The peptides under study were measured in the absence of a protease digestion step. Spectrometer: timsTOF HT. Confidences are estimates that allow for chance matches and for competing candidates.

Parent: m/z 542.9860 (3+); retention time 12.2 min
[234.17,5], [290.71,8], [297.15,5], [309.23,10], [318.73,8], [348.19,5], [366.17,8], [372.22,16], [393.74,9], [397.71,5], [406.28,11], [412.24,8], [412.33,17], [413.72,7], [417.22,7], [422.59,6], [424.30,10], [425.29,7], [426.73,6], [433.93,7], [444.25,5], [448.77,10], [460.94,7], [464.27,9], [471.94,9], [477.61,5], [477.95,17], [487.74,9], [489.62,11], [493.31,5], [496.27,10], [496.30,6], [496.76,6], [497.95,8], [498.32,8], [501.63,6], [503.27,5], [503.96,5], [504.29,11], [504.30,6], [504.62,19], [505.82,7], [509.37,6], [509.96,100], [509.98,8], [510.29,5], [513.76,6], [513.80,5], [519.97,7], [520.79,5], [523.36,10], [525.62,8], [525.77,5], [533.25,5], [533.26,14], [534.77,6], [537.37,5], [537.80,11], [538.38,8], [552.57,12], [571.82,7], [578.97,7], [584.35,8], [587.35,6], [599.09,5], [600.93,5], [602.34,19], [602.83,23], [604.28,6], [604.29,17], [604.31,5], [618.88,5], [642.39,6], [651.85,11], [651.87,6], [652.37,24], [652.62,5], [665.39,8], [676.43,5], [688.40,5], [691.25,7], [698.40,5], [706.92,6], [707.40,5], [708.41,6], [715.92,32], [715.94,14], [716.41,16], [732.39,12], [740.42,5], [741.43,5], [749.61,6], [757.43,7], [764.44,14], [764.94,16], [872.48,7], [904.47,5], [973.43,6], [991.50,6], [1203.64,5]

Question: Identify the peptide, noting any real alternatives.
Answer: VPKVVISATKAKEQE
Probability: 0.99
Alternative assignments: n/a

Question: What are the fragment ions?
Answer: 509.96 -> y14^3 | 715.92 -> y13^2 | 602.83 -> y11^2 M+1 | 602.34 -> y11^2 | 604.29 -> y5 | 764.94 -> y14^2 M+1 | 764.44 -> y14^2 | 533.26 -> y4 | 732.39 -> y6 | 406.28 -> b4-H2O | 496.27 -> y9^2 | 424.30 -> b4 | 523.36 -> b5 | 487.74 -> y9-NH3^2 | 318.73 -> b6^2 | 417.22 -> y7^2 | 706.92 -> y13-H2O^2 | 991.50 -> y9 | 651.87 -> y12^2 | 537.37 -> internal PKVVI | 477.61 -> y13^3 | 707.40 -> y13-NH3^2 | 1203.64 -> y11 | 676.43 -> b13^2 | 904.47 -> y8